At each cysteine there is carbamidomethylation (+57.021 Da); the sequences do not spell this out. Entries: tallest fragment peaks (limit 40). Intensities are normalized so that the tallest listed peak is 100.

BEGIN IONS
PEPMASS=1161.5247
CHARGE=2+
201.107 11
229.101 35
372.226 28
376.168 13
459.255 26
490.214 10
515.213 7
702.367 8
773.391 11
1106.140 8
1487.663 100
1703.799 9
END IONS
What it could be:
  MLPMFNTPEETEEAGWSPQK (high, 90%)
Explained intensity: 91%
Cleavages seen: 5 of 19
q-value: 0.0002
Species: Trichoplusia ni
Fragment ions:
  201.107 int(PM-CO)
  229.101 int(PM)
  372.226 y3
  376.168 int(PMF)
  459.255 y4
  490.214 int(PMFN)
  702.367 y6
  773.391 y7
  1487.663 y13

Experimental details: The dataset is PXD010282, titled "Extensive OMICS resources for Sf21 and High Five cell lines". The study's record names Spodoptera frugiperda and Trichoplusia ni. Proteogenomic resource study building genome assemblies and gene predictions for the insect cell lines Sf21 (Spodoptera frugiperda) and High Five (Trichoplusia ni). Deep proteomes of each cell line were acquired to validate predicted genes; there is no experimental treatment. Conditions of this sample: strain: High Five; material: cells; extract: tryptic peptides, high pH reversed-phase prefractionated; method: MaxQuant Andromeda peak list, HCD FTMS. Protease used: trypsin. Fragment peaks have been charge-reduced to 1+ wherever their charge could be determined.